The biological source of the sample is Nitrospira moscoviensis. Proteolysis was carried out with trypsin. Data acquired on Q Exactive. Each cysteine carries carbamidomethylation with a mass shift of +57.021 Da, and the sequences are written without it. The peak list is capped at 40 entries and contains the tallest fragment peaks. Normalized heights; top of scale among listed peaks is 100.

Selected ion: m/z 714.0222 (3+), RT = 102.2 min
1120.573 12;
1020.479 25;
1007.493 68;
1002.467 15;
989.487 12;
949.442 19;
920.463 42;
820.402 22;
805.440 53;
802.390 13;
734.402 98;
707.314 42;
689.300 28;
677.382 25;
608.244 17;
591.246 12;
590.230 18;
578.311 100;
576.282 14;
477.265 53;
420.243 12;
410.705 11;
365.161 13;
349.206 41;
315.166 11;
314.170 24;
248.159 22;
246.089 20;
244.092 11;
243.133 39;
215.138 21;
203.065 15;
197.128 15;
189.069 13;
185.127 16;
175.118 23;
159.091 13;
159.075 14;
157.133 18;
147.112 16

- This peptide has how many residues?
  Number of residues: 23.

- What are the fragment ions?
  * 578.311 = y6
* 734.402 = y8
* 1007.493 = y11
* 477.265 = y5
* 805.440 = y9
* 920.463 = y10
* 707.314 = b8
* 349.206 = y3
* 243.133 = internal LE
* 689.300 = b8-H2O
* 677.382 = y7
* 1020.479 = b11
* 314.170 = internal LEA
* 820.402 = b9
* 248.159 = y2
* 215.138 = internal LE-CO
* 246.089 = b3
* 949.442 = b10
* 590.230 = b7-H2O
* 157.133 = internal AL-CO
* 608.244 = b7
* 147.112 = y1
* 185.127 = internal AL
* 203.065 = internal SD
* 1002.467 = b11-H2O
* 159.075 = internal SA
* 802.390 = b9-H2O
* 189.069 = b2
* 1120.573 = y12
* 420.243 = y4
* 989.487 = y11-H2O
* 315.166 = internal GSAV
* 244.092 = internal DAG

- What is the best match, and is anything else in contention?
  MGGFGSAVLEALSDAGVTGATTK 99%

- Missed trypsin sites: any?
  Zero missed sites.

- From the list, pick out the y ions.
  y1, y2, y3, y4, y5, y6, y7, y8, y9, y10, y11 and y12.

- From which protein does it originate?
  1-deoxy-D-xylulose-5-phosphate synthase (dxs, A0A0K2G973), residues 563 to 585.

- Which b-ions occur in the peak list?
  b2, b3, b7, b8, b9, b10 and b11.